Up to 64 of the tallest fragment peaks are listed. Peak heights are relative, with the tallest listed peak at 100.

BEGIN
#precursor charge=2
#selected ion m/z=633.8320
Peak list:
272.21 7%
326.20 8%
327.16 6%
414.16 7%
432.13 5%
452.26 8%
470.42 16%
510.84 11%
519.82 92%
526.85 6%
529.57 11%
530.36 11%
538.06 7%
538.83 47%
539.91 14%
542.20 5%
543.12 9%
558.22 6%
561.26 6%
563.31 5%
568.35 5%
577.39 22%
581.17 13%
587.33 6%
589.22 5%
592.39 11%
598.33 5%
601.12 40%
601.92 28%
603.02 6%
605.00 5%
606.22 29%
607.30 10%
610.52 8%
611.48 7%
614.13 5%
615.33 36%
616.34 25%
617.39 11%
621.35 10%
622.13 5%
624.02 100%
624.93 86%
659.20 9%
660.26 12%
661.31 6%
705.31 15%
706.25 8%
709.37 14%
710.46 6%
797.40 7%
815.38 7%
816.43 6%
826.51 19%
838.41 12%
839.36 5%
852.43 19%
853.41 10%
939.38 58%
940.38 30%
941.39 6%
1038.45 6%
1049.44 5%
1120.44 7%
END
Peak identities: 452.26 y4 | 581.17 y5 +E | 709.37 y6 +K | 838.41 y7 +E | 939.38 y8 +T | 470.42 y8++ | 1038.45 y9 +V | 519.82 y9++ | 577.39 y10++ +D | 558.22 b5 | 815.38 b7 +KE | 1049.44 b9 +AY | 1120.44 b10 +A | 563.31 y5-H2O | 510.84 y9-H2O++ | 797.40 b7-H2O | 710.46 y6 isotope | 839.36 y7 isotope | 940.38 y8 isotope
Peptide matches:
1) LDVTEKEAYAK (almost certain, 99%)
PTMs: none; Elemental formula: C56H91N13O20; Explained intensity: 32%; Neutral mass: 1265.649 Da

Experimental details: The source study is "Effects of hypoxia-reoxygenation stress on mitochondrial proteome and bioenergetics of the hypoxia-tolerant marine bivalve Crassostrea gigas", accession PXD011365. Species: Magallana gigas. Recorded for this sample: material: gill mitochondria; extract: phosphoprotein-enriched mitochondrial proteins. Digestion of the proteins employed trypsin. MS2 resolution: low (0.5 m/z tolerance).